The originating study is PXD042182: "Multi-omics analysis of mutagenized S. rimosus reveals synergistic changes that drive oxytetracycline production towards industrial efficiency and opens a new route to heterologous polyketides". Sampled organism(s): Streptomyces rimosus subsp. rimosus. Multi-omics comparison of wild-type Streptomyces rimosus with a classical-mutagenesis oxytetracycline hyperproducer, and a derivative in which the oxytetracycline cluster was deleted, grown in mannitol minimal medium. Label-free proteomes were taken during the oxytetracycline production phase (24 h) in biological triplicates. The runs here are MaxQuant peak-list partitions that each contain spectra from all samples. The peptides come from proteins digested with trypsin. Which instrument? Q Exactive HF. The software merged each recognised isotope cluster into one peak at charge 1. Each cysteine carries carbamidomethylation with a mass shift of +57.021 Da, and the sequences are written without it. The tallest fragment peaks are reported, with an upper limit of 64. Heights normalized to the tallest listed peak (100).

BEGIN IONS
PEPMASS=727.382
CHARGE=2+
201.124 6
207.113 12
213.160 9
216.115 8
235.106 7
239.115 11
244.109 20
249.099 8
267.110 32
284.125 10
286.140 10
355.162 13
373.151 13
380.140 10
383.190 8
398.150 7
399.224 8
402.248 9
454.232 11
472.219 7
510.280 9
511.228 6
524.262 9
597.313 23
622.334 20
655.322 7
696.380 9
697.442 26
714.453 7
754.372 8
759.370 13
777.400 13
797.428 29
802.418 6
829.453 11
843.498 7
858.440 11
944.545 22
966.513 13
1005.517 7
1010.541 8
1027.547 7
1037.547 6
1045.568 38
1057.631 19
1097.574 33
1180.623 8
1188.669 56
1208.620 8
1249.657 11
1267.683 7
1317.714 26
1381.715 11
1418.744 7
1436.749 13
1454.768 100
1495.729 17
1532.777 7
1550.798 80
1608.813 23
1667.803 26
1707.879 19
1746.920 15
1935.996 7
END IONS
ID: ADAVSNVTVSPTHR
Confidence in the match: probable
Mods: none
Share of listed intensity explained: 13%
Bond coverage: 7 of 13
Taxon: Streptomyces rimosus
Order taken from the database: A1-D2, A3-V4, N6-V7, P11-R14
Assignments: {"y4": 510.280, "y5": 597.313, "y6": 696.380, "y7": 797.428, "y9": 1010.541, "y10": 1097.574, "y12": 1267.683, "y12-H2O": 1249.657}